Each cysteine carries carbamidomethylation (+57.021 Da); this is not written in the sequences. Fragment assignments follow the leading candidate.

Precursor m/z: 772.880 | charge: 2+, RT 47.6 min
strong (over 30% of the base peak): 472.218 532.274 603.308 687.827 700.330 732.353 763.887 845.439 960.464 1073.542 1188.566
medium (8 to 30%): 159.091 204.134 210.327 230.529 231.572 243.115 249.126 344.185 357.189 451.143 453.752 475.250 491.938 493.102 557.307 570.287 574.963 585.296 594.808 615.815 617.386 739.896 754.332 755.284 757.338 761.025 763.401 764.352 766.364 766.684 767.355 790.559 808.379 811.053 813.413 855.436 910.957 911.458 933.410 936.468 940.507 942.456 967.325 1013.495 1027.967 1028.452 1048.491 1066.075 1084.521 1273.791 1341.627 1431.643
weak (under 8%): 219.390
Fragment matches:
ion	m/z
y2	204.13
y5	475.25
y6	532.27
y7	603.31
y8	732.35
y9	845.44
y10	960.46
y11	1073.54
y12	1188.57
y13(2+)	687.83
b3	357.19
b4	472.22
b5	585.30
b6	700.33
b7	813.41
b8	942.46
b9	1013.50
b13	1341.63
a5	557.31
parent-18(2+)	763.89
immonium W	159.09
Best hit: LGWDLDLEAGPSSGK
Confidence in the match: very high
PTMs: none
Molecular formula: C68H105N17O24
Calculated monoisotopic mass: 1543.7518 Da
Share of listed intensity explained: 63%
Cleavages seen: 10 of 14
Stretches of unproven order: L1-G2, P11-S13, G14-K15

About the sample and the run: Recorded for this sample: run type: standard. Tandem mass spectra were obtained by HCD. Material: synthetic peptides.